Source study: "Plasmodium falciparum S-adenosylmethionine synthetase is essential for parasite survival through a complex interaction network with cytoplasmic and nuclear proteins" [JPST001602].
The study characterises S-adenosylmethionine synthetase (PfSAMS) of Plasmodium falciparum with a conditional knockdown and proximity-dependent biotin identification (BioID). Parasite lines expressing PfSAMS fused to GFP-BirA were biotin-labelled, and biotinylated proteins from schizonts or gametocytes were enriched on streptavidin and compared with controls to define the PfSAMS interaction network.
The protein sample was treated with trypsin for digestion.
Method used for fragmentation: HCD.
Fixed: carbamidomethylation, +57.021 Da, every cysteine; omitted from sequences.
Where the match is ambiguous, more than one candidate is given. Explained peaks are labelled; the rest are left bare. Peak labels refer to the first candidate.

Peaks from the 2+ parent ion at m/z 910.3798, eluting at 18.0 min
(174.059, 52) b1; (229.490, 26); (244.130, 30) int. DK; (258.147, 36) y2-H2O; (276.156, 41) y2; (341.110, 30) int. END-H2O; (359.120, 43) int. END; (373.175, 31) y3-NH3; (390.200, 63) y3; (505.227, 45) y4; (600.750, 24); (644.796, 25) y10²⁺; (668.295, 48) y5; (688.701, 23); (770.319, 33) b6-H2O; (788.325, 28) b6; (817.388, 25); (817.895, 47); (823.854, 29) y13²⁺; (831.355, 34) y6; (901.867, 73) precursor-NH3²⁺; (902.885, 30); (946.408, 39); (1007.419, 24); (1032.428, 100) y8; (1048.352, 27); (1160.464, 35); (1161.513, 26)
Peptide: (ac)-MENDKQSNYYDNEK (confident, 99%)
Mods: acetylation on the N-terminus
Monoisotopic mass: 1818.7367 Da
Bonds covered: 8 of 13
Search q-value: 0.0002
Measured neutral mass: 1818.745 Da